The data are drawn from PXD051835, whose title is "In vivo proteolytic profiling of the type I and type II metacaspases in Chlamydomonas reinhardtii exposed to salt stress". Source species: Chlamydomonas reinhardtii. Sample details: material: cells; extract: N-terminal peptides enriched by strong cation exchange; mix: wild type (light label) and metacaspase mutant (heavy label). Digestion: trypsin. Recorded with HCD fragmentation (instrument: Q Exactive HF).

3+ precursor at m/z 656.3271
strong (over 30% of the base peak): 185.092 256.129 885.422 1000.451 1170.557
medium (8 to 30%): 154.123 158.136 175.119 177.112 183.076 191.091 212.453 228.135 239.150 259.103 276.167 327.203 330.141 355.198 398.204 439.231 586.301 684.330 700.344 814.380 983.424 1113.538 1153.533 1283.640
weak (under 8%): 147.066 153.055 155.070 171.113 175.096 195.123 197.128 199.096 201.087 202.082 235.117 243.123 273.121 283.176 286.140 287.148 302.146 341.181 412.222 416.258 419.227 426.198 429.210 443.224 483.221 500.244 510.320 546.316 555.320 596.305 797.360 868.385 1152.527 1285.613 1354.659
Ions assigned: y1 at 175.119, y2 at 276.167, y3 at 439.231, y4 at 586.301, y5 at 700.344, y6 at 814.380, y7 at 885.422, y8 at 1000.451, y9 at 1113.538, y10 at 1170.557, y11 at 1283.640, b2 at 185.092, b3 at 256.129, b4 at 355.198, b5 at 412.222, b8 at 684.330, y6-NH3 at 797.360, y8-NH3 at 983.424, y10-NH3 at 1153.533, a3 at 228.135, a4 at 327.203, internal AV at 171.113, internal SN at 202.082, internal GSN at 259.103, internal SNA at 273.121, internal GID at 286.140, internal GSNA at 330.141
Suggested sequence: (+42.01)-AAAVGSNALGIDANNFYTR (99%)
Mods: acetylation on the N-terminus
Molecular formula: C85H131N25O29
Precursor error: +2.5 ppm
Backbone bonds with an ion: 15 of 18
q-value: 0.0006
Source protein: Uncharacterized protein (CHLRE_03g176050v5, A0A2K3DXE1)
Residues: 2-20
Organism: Chlamydomonas reinhardtii
Observed mass: 1965.959 Da
Order taken from the database: A1-A2, S6-A8